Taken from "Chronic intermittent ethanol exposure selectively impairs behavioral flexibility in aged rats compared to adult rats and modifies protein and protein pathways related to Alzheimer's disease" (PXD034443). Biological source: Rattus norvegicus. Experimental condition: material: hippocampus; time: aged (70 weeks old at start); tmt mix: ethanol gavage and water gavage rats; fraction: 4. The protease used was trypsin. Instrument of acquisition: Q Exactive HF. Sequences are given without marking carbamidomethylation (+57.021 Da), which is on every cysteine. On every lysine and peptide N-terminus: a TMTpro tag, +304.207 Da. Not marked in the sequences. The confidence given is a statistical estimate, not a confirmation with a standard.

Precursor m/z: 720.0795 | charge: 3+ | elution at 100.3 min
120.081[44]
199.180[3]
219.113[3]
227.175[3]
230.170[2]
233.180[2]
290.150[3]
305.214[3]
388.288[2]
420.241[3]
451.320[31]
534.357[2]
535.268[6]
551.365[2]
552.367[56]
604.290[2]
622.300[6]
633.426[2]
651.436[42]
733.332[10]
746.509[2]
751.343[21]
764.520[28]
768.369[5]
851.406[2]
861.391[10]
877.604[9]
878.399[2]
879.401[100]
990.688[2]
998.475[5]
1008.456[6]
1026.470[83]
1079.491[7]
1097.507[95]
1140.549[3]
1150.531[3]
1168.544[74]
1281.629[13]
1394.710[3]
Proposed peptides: {"N(+0.98)DSEQFAALLLVTK": "99%"}
Formula: C85[13C]14H162N18[15N]4O30 | Calculated monoisotopic mass: 2157.2178 Da | Mass error: -0.5 ppm | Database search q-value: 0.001 | Protein match: Neurochondrin (Ncdn, O35095) | Residues: 48-61 | Protein's organism: Rattus norvegicus | Measured neutral mass: 2157.217 Da
Peak identities: 451.320 (y1); 552.367 (y2); 651.436 (y3); 764.520 (y4); 877.604 (y5); 990.688 (y6); 420.241 (b1); 535.268 (b2); 622.300 (b3); 751.343 (b4); 879.401 (b5); 1026.470 (b6); 1097.507 (b7); 1168.544 (b8); 1281.629 (b9); 1394.710 (b10); 534.357 (y2-18); 633.426 (y3-18); 746.509 (y4-18); 604.290 (b3-18); 733.332 (b4-18); 861.391 (b5-18); 1008.456 (b6-18); 1079.491 (b7-18); 1150.531 (b8-18); 851.406 (a5); 998.475 (a6); 1140.549 (a8); 199.180 (LL-28 internal); 219.113 (FA internal); 227.175 (LL internal); 290.150 (FAA internal); 120.081 (imm. F); 305.214 (whole tag)